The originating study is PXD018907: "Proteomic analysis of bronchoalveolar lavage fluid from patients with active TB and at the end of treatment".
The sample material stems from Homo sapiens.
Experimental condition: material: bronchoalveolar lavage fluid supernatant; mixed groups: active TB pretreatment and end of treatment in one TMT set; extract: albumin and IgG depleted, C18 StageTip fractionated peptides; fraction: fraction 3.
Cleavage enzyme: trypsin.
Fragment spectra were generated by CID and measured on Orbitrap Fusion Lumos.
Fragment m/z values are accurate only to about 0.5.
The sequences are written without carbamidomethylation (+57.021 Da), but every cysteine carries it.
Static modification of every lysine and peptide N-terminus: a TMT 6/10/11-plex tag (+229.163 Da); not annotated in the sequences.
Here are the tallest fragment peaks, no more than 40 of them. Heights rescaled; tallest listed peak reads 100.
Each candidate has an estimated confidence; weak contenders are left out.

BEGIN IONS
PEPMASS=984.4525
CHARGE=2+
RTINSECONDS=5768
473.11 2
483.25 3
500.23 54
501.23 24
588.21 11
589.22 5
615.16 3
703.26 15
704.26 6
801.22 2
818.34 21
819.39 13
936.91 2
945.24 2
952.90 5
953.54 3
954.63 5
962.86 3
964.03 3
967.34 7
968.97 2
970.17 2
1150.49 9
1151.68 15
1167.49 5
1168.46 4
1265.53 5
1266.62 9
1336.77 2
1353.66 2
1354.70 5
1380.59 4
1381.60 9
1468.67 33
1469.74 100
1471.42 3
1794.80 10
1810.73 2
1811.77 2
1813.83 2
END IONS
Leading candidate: GWDDDYWSVDPLDR, 0.99
Modifications: only the fixed ones | Molecular formula: C86[13C]4H123N20[15N]O29 | Calculated monoisotopic mass: 1966.8900 Da | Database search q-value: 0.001 | Observed mass: 1966.890 Da | Specificity: one end was not made by the enzyme | Residues the ladder does not order: G1-W2, Y6-W7, S8-V9, P11-R14
Annotation: 473.11 = b2, 483.25 = y4-NH3, 500.23 = y4, 501.23 = y4 M+1, 588.21 = b3, 589.22 = b3 M+1, 615.16 = y5, 703.26 = b4, 704.26 = b4 M+1, 818.34 = b5, 819.39 = b5 M+1, 1150.49 = y9, 1167.49 = b7, 1168.46 = b7 M+1, 1265.53 = y10, 1353.66 = b9, 1380.59 = y11, 1468.67 = b10